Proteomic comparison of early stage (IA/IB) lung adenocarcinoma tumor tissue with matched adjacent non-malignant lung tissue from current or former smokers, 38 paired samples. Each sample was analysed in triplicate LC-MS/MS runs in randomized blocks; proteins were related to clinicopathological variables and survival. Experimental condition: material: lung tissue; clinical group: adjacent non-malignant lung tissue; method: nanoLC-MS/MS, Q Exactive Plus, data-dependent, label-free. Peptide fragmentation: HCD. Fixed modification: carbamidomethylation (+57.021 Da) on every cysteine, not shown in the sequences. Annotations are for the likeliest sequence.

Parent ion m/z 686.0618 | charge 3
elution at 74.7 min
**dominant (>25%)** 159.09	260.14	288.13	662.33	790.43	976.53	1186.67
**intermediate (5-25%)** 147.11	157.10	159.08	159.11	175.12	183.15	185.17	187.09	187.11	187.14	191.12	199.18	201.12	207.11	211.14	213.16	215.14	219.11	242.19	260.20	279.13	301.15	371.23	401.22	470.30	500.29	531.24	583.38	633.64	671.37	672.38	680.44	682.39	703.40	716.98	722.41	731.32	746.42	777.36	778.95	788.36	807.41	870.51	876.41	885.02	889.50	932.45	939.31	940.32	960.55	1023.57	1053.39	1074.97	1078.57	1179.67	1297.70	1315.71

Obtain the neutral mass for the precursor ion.
In daltons, 2055.164, from (m/z − 1.00728) × 3.

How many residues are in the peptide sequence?
18 residues in total.

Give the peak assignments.
y1 +K (147.11), y2 +L (260.20), y6 (703.40), y7 +S (790.43), y8 +V (889.50), y9 +S (976.53), y11 +PI (1186.67), y12 +E (1315.71), y13++ +K (722.41), y14++ +L (778.95), y16++ +IV (885.02), b2 +TW (288.13), b3 +I (401.22), b4 +V (500.29), b6++ +LK (371.23), b7 +E (870.51), y2-H2O (242.19), y4-NH3 (470.30), y12-H2O (1297.70), a2 (260.14), int(SV-CO) (159.11), int(PI-CO) (183.15), int(IV-CO) (185.17), int(SV) (187.11), int(IS) (201.12), int(PI) (211.14), int(IV) (213.16), immonium W (159.09)

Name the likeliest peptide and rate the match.
TWIVLKEPISVSSEQVLK (99%)

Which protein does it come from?
Carbonic anhydrase 2 (CA2, P00918), residues 207 to 224.

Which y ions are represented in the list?
y1, y2, y6, y7, y8, y9, y11, y12, y13, y14 and y16.

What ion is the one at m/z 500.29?
Ion: b4. m/z: 500.29. Corresponds to the first 4 residues (TWIV), charge 1+.

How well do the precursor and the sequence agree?
A theoretical m/z of 686.0611 puts the error at +1.0 ppm.